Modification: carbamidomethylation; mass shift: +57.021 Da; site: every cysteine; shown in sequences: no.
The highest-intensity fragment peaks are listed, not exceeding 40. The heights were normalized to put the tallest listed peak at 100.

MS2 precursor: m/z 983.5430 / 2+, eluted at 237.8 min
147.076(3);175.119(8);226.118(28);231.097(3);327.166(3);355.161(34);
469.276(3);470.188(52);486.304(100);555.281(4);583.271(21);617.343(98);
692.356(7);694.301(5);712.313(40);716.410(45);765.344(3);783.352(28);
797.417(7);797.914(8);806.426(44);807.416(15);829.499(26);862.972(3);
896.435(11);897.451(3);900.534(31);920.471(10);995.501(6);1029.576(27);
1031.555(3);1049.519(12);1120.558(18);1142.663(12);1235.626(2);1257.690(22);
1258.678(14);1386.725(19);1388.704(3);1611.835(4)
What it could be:
- QLLPQEDLEALVMPTLR: confident, 99%
Modifications: none | Formula: C87H148N22O27S | Monoisotopic mass: 1965.0605 Da | Explained intensity: 87% | Protein's organism: Homo sapiens | Stretches of unproven order: Q1-L2, P4-Q5, P14-L16
Interpreted peaks: 486.304 y4+, 617.343 y5+, 470.188 PQED internal, 716.410 y6+, 806.426 y14++, 712.313 PQEDLE internal, 355.161 PQE internal, 900.534 y8+, 226.118 PQ internal, 1029.576 y9+, 829.499 y7+, 1257.690 y11+, 583.271 PQEDL internal, 1386.725 y12+, 1120.558 b10-NH3+, 1049.519 b9-NH3+, 1142.663 y10+, 920.471 b8-NH3+, 175.119 y1+, 797.914 y14-NH3++, 797.417 y14-H2O++, 692.356 b6-NH3+, 1611.835 y14+, 469.276 y4-NH3+, 862.972 y15++

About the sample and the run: Species sampled: Homo sapiens. How were the ions fragmented? By HCD.